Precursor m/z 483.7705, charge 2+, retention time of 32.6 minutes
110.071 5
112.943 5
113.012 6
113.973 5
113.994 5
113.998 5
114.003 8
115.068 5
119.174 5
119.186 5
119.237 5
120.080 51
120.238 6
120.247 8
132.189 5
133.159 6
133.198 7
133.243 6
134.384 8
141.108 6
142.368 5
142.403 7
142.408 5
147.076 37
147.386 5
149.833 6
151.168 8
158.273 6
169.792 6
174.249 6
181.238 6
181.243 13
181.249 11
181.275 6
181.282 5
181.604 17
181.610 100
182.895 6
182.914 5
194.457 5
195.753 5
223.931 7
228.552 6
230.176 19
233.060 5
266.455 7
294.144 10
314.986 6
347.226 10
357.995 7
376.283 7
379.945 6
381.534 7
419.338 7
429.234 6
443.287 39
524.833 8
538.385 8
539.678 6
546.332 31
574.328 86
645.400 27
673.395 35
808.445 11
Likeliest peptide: [+229.1629]-GVGMVFQ
P(correct): 0.80
Lower-ranked matches: none of these (0.20)
Neutral mass: 965.526 Da
Ions assigned: 147.08 is y1+ | 294.14 is y2+ | 443.29 is b3+ | 574.33 is b4+ | 673.40 is b5+ | 546.33 is a4+ | 645.40 is a5+ | 120.08 is immonium F

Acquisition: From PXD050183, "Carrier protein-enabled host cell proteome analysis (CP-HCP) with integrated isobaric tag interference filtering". Sample: Escherichia coli. The sample: strain: DH5-alpha; material: cell lysate digest; medium: LB broth. enzyme=trypsin. Instrument: Orbitrap Fusion; fragmentation: HCD.